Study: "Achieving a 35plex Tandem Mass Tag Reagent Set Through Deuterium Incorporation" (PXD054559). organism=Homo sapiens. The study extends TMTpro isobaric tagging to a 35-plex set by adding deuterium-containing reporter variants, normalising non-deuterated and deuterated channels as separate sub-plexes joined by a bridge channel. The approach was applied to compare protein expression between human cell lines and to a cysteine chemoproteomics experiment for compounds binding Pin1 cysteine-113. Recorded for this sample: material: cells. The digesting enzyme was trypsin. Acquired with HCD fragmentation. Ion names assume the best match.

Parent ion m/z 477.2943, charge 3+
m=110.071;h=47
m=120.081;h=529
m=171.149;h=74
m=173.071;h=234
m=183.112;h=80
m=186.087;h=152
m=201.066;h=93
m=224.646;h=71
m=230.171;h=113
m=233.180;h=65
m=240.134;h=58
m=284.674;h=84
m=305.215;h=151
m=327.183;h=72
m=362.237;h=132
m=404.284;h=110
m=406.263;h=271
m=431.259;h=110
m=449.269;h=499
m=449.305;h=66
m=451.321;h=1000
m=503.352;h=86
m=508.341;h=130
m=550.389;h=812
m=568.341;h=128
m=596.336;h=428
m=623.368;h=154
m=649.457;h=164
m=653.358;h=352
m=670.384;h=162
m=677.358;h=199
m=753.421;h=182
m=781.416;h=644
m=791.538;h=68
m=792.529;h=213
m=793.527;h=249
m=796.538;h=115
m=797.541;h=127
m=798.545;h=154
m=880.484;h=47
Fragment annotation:
451.321,y1
550.389,y2
649.457,y3
362.237,b1
449.269,b2
596.336,b3
653.358,b4
781.416,b5
880.484,b6
431.259,b2-H2O
568.341,a3
753.421,a5
186.087,int(GQ)
120.081,F immonium
305.215,cleaved tag
Putative peptide: [+304.2071]-GSFGQVVK[+304.2071]
Confidence in the match: near certain
Calculated monoisotopic mass: 1428.8586 Da | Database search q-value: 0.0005 | Stretches of unproven order: none